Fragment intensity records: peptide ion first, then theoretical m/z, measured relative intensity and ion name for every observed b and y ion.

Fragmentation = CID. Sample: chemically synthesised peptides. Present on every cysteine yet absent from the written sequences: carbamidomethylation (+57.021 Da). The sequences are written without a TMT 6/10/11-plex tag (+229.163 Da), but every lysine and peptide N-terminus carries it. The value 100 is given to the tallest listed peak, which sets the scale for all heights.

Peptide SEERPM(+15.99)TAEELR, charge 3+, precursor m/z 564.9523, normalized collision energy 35
175.119  3 y1+
288.203  68 y2+
366.198  10 b4++
417.246  6 y3+
446.245  23 b2+
481.734  6 y8++
575.287  3 b3+
617.325  6 y5+
624.306  32 y10++
638.806  13 b9++
703.327  100 b10++
718.373  3 y6+
759.869  19 b11++

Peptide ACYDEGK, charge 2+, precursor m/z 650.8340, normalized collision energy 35
301.207  9 b1+
376.276  19 y1+
420.719  1 y5++
433.297  49 y2+
461.238  16 b2+
500.734  3 y6++
562.340  92 y3+
624.301  13 b3+
677.367  13 y4+
739.328  100 b4+
840.430  20 y5+
868.371  33 b5+
925.392  9 b6+
1000.461  31 y6+

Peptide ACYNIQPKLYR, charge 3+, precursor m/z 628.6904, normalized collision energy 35
301.207  10 b1+
338.182  4 y2+
404.766  1 y4++
451.266  5 y3+
453.292  22 y5++
461.238  32 b2+
517.321  8 y6++
573.863  16 y7++
712.417  15 y9++
717.402  30 b8++
738.344  58 b4+
773.944  60 b9++
792.432  41 y10++
808.524  3 y4+
851.428  23 b5+
855.476  100 b10++
905.577  48 y5+
979.487  22 b6+
1033.636  8 y6+
1146.720  1 y7+
1260.763  1 y8+

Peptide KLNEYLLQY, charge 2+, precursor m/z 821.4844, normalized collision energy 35
310.140  1 y2+
472.302  8 b4++
553.834  18 b5++
587.428  2 b1+
610.376  53 b6++
666.918  66 b7++
700.512  2 b2+
730.948  100 b8++
943.598  4 b4+
1106.661  6 b5+
1219.745  12 b6+
1332.829  18 b7+

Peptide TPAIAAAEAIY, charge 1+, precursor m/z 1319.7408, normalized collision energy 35
495.245  1 y4+
499.308  9 b3+
612.392  22 b4+
683.429  29 b5+
754.466  34 b6+
825.503  36 b7+
954.546  78 b8+
989.530  3 y10+
1025.583  100 b9+
1138.667  100 b10+